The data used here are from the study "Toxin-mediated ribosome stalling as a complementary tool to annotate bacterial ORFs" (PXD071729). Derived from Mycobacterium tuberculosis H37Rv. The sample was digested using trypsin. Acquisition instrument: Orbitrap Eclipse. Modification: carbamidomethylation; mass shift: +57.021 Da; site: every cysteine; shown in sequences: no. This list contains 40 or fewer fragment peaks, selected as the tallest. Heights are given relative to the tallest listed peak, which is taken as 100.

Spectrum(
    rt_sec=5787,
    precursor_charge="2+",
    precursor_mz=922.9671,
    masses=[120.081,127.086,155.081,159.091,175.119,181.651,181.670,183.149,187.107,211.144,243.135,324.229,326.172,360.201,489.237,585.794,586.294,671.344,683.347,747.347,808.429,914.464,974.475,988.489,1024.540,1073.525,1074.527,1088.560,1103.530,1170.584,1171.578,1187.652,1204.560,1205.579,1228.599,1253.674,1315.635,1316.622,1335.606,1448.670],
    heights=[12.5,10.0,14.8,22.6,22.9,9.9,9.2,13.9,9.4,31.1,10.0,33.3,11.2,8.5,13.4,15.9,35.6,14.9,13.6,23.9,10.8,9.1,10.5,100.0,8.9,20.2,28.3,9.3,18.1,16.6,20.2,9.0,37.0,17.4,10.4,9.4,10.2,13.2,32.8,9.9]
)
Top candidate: SVPLLMTDPNATAEMVR (prob. 90%)
Chemical formula: C78H133N21O26S2 | Theoretical neutral mass: 1843.9172 Da | Share of listed intensity explained: 39% | Bond coverage: 7 of 16 | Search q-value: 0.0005 | Order not shown by the fragments: S1-V2, P3-L4, P9-V16
Annotated peaks:
175.119 y1
988.489 y9
1103.530 y10
1204.560 y11
1335.606 y12
1448.670 y13
187.107 b2
914.464 precursor-NH3 2+
324.229 internal PLL
671.344 internal PLLMTD